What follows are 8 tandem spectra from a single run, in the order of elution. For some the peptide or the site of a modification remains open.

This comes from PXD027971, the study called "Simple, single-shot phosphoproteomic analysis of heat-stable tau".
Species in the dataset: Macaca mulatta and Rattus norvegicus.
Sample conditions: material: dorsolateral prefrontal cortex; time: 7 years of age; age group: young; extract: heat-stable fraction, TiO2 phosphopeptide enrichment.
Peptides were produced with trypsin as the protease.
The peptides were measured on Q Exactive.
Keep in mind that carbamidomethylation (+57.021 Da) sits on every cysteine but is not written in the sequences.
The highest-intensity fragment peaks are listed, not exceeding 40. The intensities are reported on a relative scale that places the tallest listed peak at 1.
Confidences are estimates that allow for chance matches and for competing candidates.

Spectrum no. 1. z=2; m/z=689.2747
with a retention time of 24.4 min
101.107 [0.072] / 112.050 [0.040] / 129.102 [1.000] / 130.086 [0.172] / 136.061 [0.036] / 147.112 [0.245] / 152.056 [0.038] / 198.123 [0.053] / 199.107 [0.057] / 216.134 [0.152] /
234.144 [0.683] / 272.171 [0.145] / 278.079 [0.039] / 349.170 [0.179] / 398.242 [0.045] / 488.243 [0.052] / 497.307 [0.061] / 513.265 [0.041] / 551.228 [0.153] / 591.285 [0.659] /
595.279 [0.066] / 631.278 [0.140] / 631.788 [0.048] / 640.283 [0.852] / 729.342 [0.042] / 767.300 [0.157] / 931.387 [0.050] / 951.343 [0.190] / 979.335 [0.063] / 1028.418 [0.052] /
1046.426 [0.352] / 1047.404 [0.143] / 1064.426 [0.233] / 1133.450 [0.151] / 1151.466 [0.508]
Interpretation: KSLS[Phospho]DSESDDSK - 95%
Marked peaks:
101.107 [0.072] "a1" / 112.050 [0.040] "none" / 129.102 [1.000] "y1-H2O" / 130.086 [0.172] "y1-NH3" / 136.061 [0.036] "none" / 147.112 [0.245] "y1" / 152.056 [0.038] "none" / 198.123 [0.053] "b2-H2O" / 199.107 [0.057] "b2-NH3" / 216.134 [0.152] "b2" /
234.144 [0.683] "y2" / 272.171 [0.145] "none" / 278.079 [0.039] "none" / 349.170 [0.179] "y3" / 398.242 [0.045] "b4-H3PO4" / 488.243 [0.052] "none" / 497.307 [0.061] "none" / 513.265 [0.041] "b5-H3PO4" / 551.228 [0.153] "y5" / 591.285 [0.659] "none" /
595.279 [0.066] "none" / 631.278 [0.140] "none" / 631.788 [0.048] "none" / 640.283 [0.852] "precursor-H3PO4++" / 729.342 [0.042] "b7-H3PO4" / 767.300 [0.157] "y7" / 931.387 [0.050] "none" / 951.343 [0.190] "y9-H3PO4" / 979.335 [0.063] "none" / 1028.418 [0.052] "none" /
1046.426 [0.352] "b10-H3PO4" / 1047.404 [0.143] "none" / 1064.426 [0.233] "y10-H3PO4" / 1133.450 [0.151] "b11-H3PO4" / 1151.466 [0.508] "y11-H3PO4"

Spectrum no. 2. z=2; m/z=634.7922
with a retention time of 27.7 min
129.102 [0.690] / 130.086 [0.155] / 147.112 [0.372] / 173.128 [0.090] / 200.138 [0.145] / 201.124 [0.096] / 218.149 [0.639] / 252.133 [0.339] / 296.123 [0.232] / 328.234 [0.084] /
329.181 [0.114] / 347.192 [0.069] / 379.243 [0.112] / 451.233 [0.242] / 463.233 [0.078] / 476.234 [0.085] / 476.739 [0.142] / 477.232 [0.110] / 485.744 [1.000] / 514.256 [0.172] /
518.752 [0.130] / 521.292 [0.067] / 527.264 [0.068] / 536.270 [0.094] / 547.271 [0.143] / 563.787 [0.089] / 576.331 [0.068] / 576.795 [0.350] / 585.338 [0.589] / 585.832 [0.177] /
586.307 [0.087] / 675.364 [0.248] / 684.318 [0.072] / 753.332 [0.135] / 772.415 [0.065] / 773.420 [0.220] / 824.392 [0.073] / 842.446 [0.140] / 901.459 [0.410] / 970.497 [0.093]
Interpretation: VTS[Phospho]PEKAEEAK - 99%
Marked peaks:
129.102 [0.690] "y1-H2O" / 130.086 [0.155] "y1-NH3" / 147.112 [0.372] "y1" / 173.128 [0.090] "a2" / 200.138 [0.145] "y2-H2O" / 201.124 [0.096] "b2" / 218.149 [0.639] "y2" / 252.133 [0.339] "none" / 296.123 [0.232] "none" / 328.234 [0.084] "none" /
329.181 [0.114] "y3-H2O" / 347.192 [0.069] "y3" / 379.243 [0.112] "none" / 451.233 [0.242] "y8++" / 463.233 [0.078] "none" / 476.234 [0.085] "y4" / 476.739 [0.142] "none" / 477.232 [0.110] "b9-H3PO4++" / 485.744 [1.000] "y9-H3PO4++" / 514.256 [0.172] "none" /
518.752 [0.130] "none" / 521.292 [0.067] "none" / 527.264 [0.068] "none" / 536.270 [0.094] "y10-H3PO4++" / 547.271 [0.143] "y5" / 563.787 [0.089] "none" / 576.331 [0.068] "none" / 576.795 [0.350] "none" / 585.338 [0.589] "none" / 585.832 [0.177] "none" /
586.307 [0.087] "none" / 675.364 [0.248] "y6" / 684.318 [0.072] "internal PEKAEE" / 753.332 [0.135] "none" / 772.415 [0.065] "none" / 773.420 [0.220] "none" / 824.392 [0.073] "none" / 842.446 [0.140] "none" / 901.459 [0.410] "y8" / 970.497 [0.093] "none"

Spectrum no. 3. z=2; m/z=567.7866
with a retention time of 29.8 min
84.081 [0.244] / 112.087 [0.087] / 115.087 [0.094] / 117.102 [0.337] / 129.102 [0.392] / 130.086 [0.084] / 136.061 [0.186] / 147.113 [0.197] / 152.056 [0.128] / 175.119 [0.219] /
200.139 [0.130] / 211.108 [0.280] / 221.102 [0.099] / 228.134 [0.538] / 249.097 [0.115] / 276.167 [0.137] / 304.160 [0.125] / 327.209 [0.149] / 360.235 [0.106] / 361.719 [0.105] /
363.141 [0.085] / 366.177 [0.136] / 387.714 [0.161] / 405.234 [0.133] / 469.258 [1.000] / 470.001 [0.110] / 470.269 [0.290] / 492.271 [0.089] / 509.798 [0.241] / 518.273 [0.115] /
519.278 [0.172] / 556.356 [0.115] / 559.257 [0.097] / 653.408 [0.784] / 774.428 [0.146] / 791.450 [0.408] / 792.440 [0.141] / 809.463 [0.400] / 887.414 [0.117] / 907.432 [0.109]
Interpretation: VQSS[Phospho]PPVGRK - 98%
Marked peaks:
84.081 [0.244] "immonium K-NH3" / 112.087 [0.087] "immonium R-NH3" / 115.087 [0.094] "none" / 117.102 [0.337] "none" / 129.102 [0.392] "y1-H2O" / 130.086 [0.084] "y1-NH3" / 136.061 [0.186] "none" / 147.113 [0.197] "y1" / 152.056 [0.128] "none" / 175.119 [0.219] "none" /
200.139 [0.130] "a2" / 211.108 [0.280] "b2-NH3" / 221.102 [0.099] "none" / 228.134 [0.538] "b2" / 249.097 [0.115] "none" / 276.167 [0.137] "none" / 304.160 [0.125] "none" / 327.209 [0.149] "y6++" / 360.235 [0.106] "y3" / 361.719 [0.105] "y7-H3PO4++" /
363.141 [0.085] "none" / 366.177 [0.136] "none" / 387.714 [0.161] "none" / 405.234 [0.133] "y8-H3PO4++" / 469.258 [1.000] "none" / 470.001 [0.110] "none" / 470.269 [0.290] "none" / 492.271 [0.089] "none" / 509.798 [0.241] "none" / 518.273 [0.115] "none" /
519.278 [0.172] "none" / 556.356 [0.115] "y5" / 559.257 [0.097] "none" / 653.408 [0.784] "y6" / 774.428 [0.146] "none" / 791.450 [0.408] "none" / 792.440 [0.141] "none" / 809.463 [0.400] "y8-H3PO4" / 887.414 [0.117] "none" / 907.432 [0.109] "y8"

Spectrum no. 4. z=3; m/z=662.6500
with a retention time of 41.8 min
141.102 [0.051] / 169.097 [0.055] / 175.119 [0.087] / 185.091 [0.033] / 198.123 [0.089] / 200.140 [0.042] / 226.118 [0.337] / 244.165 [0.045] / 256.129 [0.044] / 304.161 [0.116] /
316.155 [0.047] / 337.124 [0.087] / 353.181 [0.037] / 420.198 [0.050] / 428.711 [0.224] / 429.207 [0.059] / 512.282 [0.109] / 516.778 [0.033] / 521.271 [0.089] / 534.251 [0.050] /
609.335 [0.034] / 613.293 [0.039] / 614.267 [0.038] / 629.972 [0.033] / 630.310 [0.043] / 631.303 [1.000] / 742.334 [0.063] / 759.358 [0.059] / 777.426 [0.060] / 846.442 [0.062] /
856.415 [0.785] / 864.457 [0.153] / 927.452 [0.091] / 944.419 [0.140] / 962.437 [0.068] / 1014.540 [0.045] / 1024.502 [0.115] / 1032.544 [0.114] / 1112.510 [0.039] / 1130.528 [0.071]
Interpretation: AKTQT[Phospho]PPASPAPQPTEER - 90% or AKT[Phospho]QTPPASPAPQPTEER - 10%
Same sequence; the site is what is uncertain.
Marked peaks under the best match:
141.102 [0.051] "internal PA-CO" / 169.097 [0.055] "internal PA" / 175.119 [0.087] "y1" / 185.091 [0.033] "internal SP" / 198.123 [0.089] "internal PQ-CO" / 200.140 [0.042] "b2" / 226.118 [0.337] "internal PQ" / 244.165 [0.045] "none" / 256.129 [0.044] "internal PAS" / 304.161 [0.116] "y2" /
316.155 [0.047] "y5++" / 337.124 [0.087] "none" / 353.181 [0.037] "internal PPAS" / 420.198 [0.050] "y7-NH3++" / 428.711 [0.224] "y7++" / 429.207 [0.059] "none" / 512.282 [0.109] "b5-H3PO4" / 516.778 [0.033] "b11-H3PO4++" / 521.271 [0.089] "internal PPASPA" / 534.251 [0.050] "y4" /
609.335 [0.034] "b6-H3PO4" / 613.293 [0.039] "y5-H2O" / 614.267 [0.038] "none" / 629.972 [0.033] "none" / 630.310 [0.043] "none" / 631.303 [1.000] "y5" / 742.334 [0.063] "y6-NH3" / 759.358 [0.059] "y6" / 777.426 [0.060] "b8-H3PO4" / 846.442 [0.062] "none" /
856.415 [0.785] "y7" / 864.457 [0.153] "b9-H3PO4" / 927.452 [0.091] "y8" / 944.419 [0.140] "b9-H2O" / 962.437 [0.068] "b9" / 1014.540 [0.045] "none" / 1024.502 [0.115] "y9" / 1032.544 [0.114] "b11-H3PO4" / 1112.510 [0.039] "b11-H2O" / 1130.528 [0.071] "b11"

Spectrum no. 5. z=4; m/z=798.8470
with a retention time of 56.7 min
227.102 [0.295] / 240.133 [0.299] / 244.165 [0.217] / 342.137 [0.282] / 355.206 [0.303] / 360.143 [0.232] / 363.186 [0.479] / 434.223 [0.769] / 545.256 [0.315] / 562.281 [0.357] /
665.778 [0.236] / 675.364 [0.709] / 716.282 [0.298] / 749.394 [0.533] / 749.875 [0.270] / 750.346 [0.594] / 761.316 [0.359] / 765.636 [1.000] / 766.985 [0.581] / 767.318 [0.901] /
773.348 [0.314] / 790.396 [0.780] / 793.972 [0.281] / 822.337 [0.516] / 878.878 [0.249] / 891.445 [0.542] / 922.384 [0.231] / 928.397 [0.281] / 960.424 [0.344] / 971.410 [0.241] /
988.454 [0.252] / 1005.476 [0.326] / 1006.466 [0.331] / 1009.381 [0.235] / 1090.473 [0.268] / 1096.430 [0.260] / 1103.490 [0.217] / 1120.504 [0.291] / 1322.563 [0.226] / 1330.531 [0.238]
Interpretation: GSSQPASHKGS[Phospho]PEPSEINSDDNTDLQASEK - 60% or GSSQPAS[Phospho]HKGSPEPSEINSDDNTDLQASEK - 15% or GSS[Phospho]QPASHKGSPEPSEINSDDNTDLQASEK - 5% or GS[Phospho]SQPASHKGSPEPSEINSDDNTDLQASEK - 5%
Same sequence; the site is what is uncertain.
Marked peaks under the best match:
227.102 [0.295] "internal PE" / 240.133 [0.299] "none" / 244.165 [0.217] "none" / 342.137 [0.282] "b4-H2O" / 355.206 [0.303] "none" / 360.143 [0.232] "none" / 363.186 [0.479] "y3" / 434.223 [0.769] "y4" / 545.256 [0.315] "y5-NH3" / 562.281 [0.357] "y5" /
665.778 [0.236] "b13++" / 675.364 [0.709] "y6" / 716.282 [0.298] "none" / 749.394 [0.533] "none" / 749.875 [0.270] "none" / 750.346 [0.594] "none" / 761.316 [0.359] "none" / 765.636 [1.000] "none" / 766.985 [0.581] "none" / 767.318 [0.901] "none" /
773.348 [0.314] "b16-H3PO4++" / 790.396 [0.780] "y7" / 793.972 [0.281] "none" / 822.337 [0.516] "b16++" / 878.878 [0.249] "b17++" / 891.445 [0.542] "y8" / 922.384 [0.231] "none" / 928.397 [0.281] "none" / 960.424 [0.344] "none" / 971.410 [0.241] "none" /
988.454 [0.252] "y9-NH3" / 1005.476 [0.326] "y9" / 1006.466 [0.331] "b11-H3PO4" / 1009.381 [0.235] "none" / 1090.473 [0.268] "none" / 1096.430 [0.260] "none" / 1103.490 [0.217] "y10-NH3" / 1120.504 [0.291] "y10" / 1322.563 [0.226] "y12" / 1330.531 [0.238] "b13"

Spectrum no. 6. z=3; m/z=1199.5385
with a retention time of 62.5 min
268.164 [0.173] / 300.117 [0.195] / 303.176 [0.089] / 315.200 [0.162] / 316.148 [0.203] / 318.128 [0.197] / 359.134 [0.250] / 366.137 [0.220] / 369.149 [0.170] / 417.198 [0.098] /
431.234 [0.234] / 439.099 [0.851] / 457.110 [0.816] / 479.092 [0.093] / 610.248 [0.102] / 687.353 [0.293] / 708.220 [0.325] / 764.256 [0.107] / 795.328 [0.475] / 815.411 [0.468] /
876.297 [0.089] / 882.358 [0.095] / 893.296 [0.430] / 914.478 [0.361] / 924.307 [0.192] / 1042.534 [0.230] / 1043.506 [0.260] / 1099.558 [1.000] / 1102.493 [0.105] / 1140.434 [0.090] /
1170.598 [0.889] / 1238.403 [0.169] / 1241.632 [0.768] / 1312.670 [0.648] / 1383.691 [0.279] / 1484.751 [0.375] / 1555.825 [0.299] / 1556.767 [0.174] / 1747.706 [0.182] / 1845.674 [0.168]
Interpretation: GGAGGS[Phospho]PSSSSGSGSSREDSAPVATAAAAGQVQQQQQR - 45% or GGAGGSPSSSSGS[Phospho]GSSREDSAPVATAAAAGQVQQQQQR - 5% or GGAGGSPSSS[Phospho]SGSGSSREDSAPVATAAAAGQVQQQQQR - 5% or GGAGGSPSSSS[Phospho]GSGSSREDSAPVATAAAAGQVQQQQQR - 5%
Same sequence; the site is what is uncertain.
Marked peaks under the best match:
268.164 [0.173] "internal APV" / 300.117 [0.195] "none" / 303.176 [0.089] "y2" / 315.200 [0.162] "none" / 316.148 [0.203] "none" / 318.128 [0.197] "none" / 359.134 [0.250] "none" / 366.137 [0.220] "none" / 369.149 [0.170] "b6-H3PO4" / 417.198 [0.098] "none" /
431.234 [0.234] "y3" / 439.099 [0.851] "none" / 457.110 [0.816] "none" / 479.092 [0.093] "none" / 610.248 [0.102] "none" / 687.353 [0.293] "y5" / 708.220 [0.325] "none" / 764.256 [0.107] "none" / 795.328 [0.475] "b19-H3PO4++" / 815.411 [0.468] "y6" /
876.297 [0.089] "none" / 882.358 [0.095] "none" / 893.296 [0.430] "none" / 914.478 [0.361] "y7" / 924.307 [0.192] "none" / 1042.534 [0.230] "y8" / 1043.506 [0.260] "none" / 1099.558 [1.000] "y9" / 1102.493 [0.105] "none" / 1140.434 [0.090] "none" /
1170.598 [0.889] "y10" / 1238.403 [0.169] "none" / 1241.632 [0.768] "y11" / 1312.670 [0.648] "y12" / 1383.691 [0.279] "y13" / 1484.751 [0.375] "y14" / 1555.825 [0.299] "none" / 1556.767 [0.174] "none" / 1747.706 [0.182] "b21-H3PO4" / 1845.674 [0.168] "b21"

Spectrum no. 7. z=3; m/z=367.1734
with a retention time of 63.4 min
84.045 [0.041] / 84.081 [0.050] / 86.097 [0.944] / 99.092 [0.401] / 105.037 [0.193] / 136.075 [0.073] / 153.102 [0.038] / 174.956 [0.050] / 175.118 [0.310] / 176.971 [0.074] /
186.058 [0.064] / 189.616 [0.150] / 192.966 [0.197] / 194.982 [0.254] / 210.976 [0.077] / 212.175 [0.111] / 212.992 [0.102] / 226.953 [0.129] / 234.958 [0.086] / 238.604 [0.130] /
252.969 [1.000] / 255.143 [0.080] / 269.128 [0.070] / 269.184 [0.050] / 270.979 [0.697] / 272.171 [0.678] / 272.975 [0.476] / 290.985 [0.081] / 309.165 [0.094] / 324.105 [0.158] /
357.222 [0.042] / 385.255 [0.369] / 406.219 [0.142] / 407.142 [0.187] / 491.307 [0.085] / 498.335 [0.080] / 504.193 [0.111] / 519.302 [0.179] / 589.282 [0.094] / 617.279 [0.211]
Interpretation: S[Phospho]RT[Phospho]PLLPR - 99%
Marked peaks:
84.045 [0.041] "none" / 84.081 [0.050] "none" / 86.097 [0.944] "immonium L/I" / 99.092 [0.401] "none" / 105.037 [0.193] "none" / 136.075 [0.073] "none" / 153.102 [0.038] "none" / 174.956 [0.050] "none" / 175.118 [0.310] "y1" / 176.971 [0.074] "none" /
186.058 [0.064] "none" / 189.616 [0.150] "none" / 192.966 [0.197] "none" / 194.982 [0.254] "none" / 210.976 [0.077] "none" / 212.175 [0.111] "none" / 212.992 [0.102] "none" / 226.953 [0.129] "none" / 234.958 [0.086] "none" / 238.604 [0.130] "none" /
252.969 [1.000] "none" / 255.143 [0.080] "y2-NH3" / 269.128 [0.070] "none" / 269.184 [0.050] "none" / 270.979 [0.697] "none" / 272.171 [0.678] "y2" / 272.975 [0.476] "none" / 290.985 [0.081] "none" / 309.165 [0.094] "none" / 324.105 [0.158] "b2" /
357.222 [0.042] "none" / 385.255 [0.369] "y3" / 406.219 [0.142] "none" / 407.142 [0.187] "b3-H3PO4" / 491.307 [0.085] "none" / 498.335 [0.080] "y4" / 504.193 [0.111] "b4-H3PO4" / 519.302 [0.179] "none" / 589.282 [0.094] "none" / 617.279 [0.211] "b5-H3PO4"

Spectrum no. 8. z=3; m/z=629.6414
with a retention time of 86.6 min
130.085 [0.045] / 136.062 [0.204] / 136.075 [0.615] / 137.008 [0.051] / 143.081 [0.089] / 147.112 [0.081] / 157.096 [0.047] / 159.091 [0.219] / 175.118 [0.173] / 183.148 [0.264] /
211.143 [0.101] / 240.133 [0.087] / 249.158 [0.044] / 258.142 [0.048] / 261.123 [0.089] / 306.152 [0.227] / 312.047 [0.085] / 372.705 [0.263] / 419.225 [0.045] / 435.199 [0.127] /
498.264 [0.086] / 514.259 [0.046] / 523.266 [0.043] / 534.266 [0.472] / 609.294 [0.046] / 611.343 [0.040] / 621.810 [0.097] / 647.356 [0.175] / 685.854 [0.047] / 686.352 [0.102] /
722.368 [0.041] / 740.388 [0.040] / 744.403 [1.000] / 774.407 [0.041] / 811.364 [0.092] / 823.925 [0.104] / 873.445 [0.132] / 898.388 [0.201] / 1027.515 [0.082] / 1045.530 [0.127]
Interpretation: AAYLKDGS[Phospho]KEPIVEMR - 99%
Marked peaks:
130.085 [0.045] "none" / 136.062 [0.204] "none" / 136.075 [0.615] "immonium Y" / 137.008 [0.051] "none" / 143.081 [0.089] "b2" / 147.112 [0.081] "none" / 157.096 [0.047] "none" / 159.091 [0.219] "none" / 175.118 [0.173] "y1" / 183.148 [0.264] "internal PI-CO" /
211.143 [0.101] "internal PI" / 240.133 [0.087] "internal KE-H2O" / 249.158 [0.044] "none" / 258.142 [0.048] "internal KE" / 261.123 [0.089] "none" / 306.152 [0.227] "none" / 312.047 [0.085] "none" / 372.705 [0.263] "y6++" / 419.225 [0.045] "b4" / 435.199 [0.127] "y3" /
498.264 [0.086] "none" / 514.259 [0.046] "none" / 523.266 [0.043] "b10-H3PO4++" / 534.266 [0.472] "y4" / 609.294 [0.046] "none" / 611.343 [0.040] "none" / 621.810 [0.097] "y11-H3PO4++" / 647.356 [0.175] "y5" / 685.854 [0.047] "y12-H3PO4++" / 686.352 [0.102] "none" /
722.368 [0.041] "none" / 740.388 [0.040] "none" / 744.403 [1.000] "y6" / 774.407 [0.041] "none" / 811.364 [0.092] "none" / 823.925 [0.104] "y14-H3PO4++" / 873.445 [0.132] "y7" / 898.388 [0.201] "none" / 1027.515 [0.082] "none" / 1045.530 [0.127] "b10-H3PO4"